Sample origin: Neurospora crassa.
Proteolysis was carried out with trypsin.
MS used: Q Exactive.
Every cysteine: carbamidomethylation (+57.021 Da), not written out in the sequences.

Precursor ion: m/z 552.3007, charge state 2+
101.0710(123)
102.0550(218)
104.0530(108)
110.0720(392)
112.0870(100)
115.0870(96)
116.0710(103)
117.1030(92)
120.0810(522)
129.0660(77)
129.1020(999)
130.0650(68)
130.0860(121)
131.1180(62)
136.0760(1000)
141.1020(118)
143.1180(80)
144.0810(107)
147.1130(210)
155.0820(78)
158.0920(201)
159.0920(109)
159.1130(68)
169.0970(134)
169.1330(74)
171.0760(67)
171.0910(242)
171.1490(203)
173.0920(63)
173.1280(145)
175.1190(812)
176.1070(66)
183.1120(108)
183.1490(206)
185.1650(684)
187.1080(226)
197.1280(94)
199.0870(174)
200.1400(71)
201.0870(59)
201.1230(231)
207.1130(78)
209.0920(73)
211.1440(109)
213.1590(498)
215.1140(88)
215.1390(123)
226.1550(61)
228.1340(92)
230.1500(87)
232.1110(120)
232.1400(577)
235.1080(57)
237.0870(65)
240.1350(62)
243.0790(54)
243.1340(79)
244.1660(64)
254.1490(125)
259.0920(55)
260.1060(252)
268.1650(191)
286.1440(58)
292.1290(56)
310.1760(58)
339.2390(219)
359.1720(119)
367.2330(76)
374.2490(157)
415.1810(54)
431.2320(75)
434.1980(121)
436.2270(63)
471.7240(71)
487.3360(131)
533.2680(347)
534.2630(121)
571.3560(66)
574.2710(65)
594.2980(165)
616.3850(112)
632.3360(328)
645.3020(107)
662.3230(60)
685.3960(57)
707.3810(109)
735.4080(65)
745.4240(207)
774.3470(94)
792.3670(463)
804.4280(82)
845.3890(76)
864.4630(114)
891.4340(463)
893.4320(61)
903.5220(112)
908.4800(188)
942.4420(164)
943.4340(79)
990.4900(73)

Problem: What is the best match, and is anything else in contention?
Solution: {"IVVCVVSDGR": "99%"}

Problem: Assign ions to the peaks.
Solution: 175.1190 is y1; 185.1650 is a2; 232.1400 is y2; 213.1590 is b2; 891.4340 is y8; 792.3670 is y7; 533.2680 is y5; 632.3360 is y6; 158.0920 is y1-NH3; 434.1980 is y4; 359.1720 is internal-VVC; 112.0870 is R-NH3 immonium; 774.3470 is y7-H2O; 215.1140 is y2-NH3

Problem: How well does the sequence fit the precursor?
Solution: By calculation the m/z is 552.2975, which means an error of +5.8 ppm.